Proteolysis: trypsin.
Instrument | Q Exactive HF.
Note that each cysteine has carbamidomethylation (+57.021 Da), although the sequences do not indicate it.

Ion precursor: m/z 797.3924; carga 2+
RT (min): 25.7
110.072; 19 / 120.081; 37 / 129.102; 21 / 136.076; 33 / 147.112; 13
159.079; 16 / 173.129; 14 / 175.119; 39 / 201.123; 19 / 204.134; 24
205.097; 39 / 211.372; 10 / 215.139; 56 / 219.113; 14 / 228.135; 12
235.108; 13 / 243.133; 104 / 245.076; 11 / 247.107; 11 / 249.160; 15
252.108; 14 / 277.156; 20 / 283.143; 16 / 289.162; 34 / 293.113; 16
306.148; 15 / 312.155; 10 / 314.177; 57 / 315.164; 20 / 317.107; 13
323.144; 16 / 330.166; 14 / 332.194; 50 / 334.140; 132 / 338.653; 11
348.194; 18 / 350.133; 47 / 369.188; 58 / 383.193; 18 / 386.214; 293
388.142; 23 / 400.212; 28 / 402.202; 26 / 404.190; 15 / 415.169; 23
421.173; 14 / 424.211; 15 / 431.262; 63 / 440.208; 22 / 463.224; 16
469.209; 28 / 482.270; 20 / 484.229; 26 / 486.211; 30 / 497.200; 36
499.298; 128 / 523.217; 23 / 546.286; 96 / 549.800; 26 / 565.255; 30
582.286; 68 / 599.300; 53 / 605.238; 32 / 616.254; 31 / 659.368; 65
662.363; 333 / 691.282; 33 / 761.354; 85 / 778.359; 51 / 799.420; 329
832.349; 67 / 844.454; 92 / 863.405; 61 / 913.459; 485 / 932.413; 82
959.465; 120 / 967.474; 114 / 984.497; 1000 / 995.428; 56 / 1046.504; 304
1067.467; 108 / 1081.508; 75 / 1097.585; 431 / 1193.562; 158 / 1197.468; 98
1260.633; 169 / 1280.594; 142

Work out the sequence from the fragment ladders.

The precursor at m/z 797.3924, charge 2+, has a neutral mass of 1592.770 Da.

The y series is read from the C-terminus and starts from water plus a proton (19.018):
y1 175.119: +156.101 = R
y2 289.162: +114.043 = N
y3 386.214: +97.052 = P
y4 499.298: +113.084 = L/I
y5 662.363: +163.065 = Y
y6 799.420: +137.057 = H
y7 913.459: +114.039 = N
y8 984.497: +71.038 = A
y9 1097.585: +113.088 = L/I
y10 1260.633: +163.048 = Y
From the final y ion to the full peptide (MH+): 333.14 = perhaps F + W (order unknown)

The b series goes from the N-terminus, and its starting value is a proton (1.007):
b2 205.097: +204.090 = perhaps F + G (order unknown)
b3 334.140: +129.043 = E
b4 497.200: +163.060 = Y
b 932.413: +435.213 = a gap (residues unknown)

Reading, N- to C-terminus: [gap 204.090]EYLANHYLPNR (unresolved stretches are given as masses). Leu and Ile weigh the same, so both are written L.

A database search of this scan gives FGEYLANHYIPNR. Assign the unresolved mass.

204.090 Da is FG, whose residues add up to 204.090.
Its calculated mass is 1592.774 Da, and the precursor gives 1592.770.

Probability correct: 0.99
Interpreted peaks:
110.072: H immonium
120.081: F immonium
136.076: Y immonium
175.119: y(1)
205.097: b(2)
249.160: int YL-CO
252.108: int NH
277.156: int YL
289.162: y(2)
293.113: int EY
306.148: a(3)
323.144: int ANH
334.140: b(3)
348.194: int YLA
350.133: int GEY
369.188: y(3)-NH3
386.214: y(3)
400.212: y(6)^2
415.169: int NHY
469.209: a(4)
482.270: y(4)-NH3
486.211: int ANHY
497.200: b(4)
499.298: y(4)
662.363: y(5)
799.420: y(6)
913.459: y(7)
932.413: b(8)
967.474: y(8)-NH3
984.497: y(8)
1097.585: y(9)
1260.633: y(10)